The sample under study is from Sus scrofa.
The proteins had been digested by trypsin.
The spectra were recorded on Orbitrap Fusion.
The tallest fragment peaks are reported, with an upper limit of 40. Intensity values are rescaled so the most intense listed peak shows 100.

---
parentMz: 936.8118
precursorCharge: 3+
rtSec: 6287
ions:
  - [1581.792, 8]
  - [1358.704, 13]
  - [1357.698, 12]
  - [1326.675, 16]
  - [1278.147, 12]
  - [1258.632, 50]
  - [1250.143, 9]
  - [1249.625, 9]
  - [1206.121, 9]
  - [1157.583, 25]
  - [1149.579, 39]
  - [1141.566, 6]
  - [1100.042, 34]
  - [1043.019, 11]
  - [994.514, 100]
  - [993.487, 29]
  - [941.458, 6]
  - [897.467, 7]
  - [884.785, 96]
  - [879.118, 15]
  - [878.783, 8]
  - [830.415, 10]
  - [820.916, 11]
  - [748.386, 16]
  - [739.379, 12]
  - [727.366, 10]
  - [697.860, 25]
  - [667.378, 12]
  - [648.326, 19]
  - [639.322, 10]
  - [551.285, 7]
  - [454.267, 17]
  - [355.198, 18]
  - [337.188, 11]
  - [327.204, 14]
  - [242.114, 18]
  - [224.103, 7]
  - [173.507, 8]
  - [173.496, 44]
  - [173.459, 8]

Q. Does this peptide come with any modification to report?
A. The answer is no.

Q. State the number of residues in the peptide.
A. Peptide length = 28 residues.

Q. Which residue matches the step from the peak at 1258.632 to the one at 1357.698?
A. Subtraction gives 99.066, which matches the residue mass of valine (V) (99.068).

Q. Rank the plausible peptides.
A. GVPGSIVNVSSMVSHVTYPGLAAYSSTK
ID confidence: high, 99%

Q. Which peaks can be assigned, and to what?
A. 224.103 [PGS-H2O internal]; 242.114 [PGS internal]; 327.204 [IVN internal]; 355.198 [PGSI internal]; 454.267 [PGSIV internal]; 727.366 [y7]; 884.785 [y26+++]; 897.467 [y9]; 941.458 [y18-NH3++]; 993.487 [y19++]; 994.514 [y10]; 1043.019 [y20++]; 1100.042 [y21++]; 1149.579 [y22++]; 1157.583 [y11]; 1206.121 [y23++]; 1249.625 [y24++]; 1258.632 [y12]; 1278.147 [y25++]; 1326.675 [y26++]; 1357.698 [y13]; 1358.704 [y13 M+1]; 1581.792 [y15]